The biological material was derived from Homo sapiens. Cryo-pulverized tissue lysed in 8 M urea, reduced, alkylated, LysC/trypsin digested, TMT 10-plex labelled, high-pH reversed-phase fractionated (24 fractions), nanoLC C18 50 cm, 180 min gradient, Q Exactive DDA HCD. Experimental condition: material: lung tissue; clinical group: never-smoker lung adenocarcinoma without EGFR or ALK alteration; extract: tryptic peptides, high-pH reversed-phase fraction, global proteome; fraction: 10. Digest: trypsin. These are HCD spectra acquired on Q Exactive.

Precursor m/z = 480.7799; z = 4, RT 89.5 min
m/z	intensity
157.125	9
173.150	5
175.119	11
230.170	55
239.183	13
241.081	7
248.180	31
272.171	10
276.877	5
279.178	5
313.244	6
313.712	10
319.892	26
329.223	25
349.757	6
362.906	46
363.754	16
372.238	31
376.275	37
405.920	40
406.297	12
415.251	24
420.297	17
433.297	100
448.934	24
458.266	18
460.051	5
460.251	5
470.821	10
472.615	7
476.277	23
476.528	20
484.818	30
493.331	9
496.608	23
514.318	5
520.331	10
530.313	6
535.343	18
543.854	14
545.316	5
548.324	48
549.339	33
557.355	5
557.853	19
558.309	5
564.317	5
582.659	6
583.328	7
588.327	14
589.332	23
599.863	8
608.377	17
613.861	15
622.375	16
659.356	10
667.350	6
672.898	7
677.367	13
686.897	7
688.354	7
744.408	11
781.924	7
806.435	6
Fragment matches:
376.275 y1
433.297 y2
548.324 y3
677.367 y4
493.331 b4 2+
329.223 b4 3+
557.853 b5 2+
372.238 b5 3+
622.375 b6 2+
415.251 b6 3+
686.897 b7 2+
458.266 b7 3+
744.408 b8 2+
496.608 b8 3+
530.313 y3-H2O
659.356 y4-H2O
363.754 b2-NH3 2+
420.297 b3-NH3 2+
484.818 b4-NH3 2+
549.339 b5-NH3 2+
613.861 b6-NH3 2+
476.277 precursor-H2O 4+
476.528 precursor-NH3 4+
230.170 cleaved tag
Sequences that fit:
1. (+229.16)-RK(+229.16)LEEEEDGK(+229.16) [near certain, 99%]
Molecular formula: C74[13C]12H145N18[15N]3O27
Calculated mass: 1919.0932 Da
Precursor mass error: -1.4 ppm
Matched intensity: 56%
Backbone bonds with an ion: 6 of 9
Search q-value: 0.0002
From protein: DNA topoisomerase 1 (TOP1, P11387)
Position in protein: 163-172
Neutral mass: 1919.090 Da
Residues the ladder does not order: R1-E4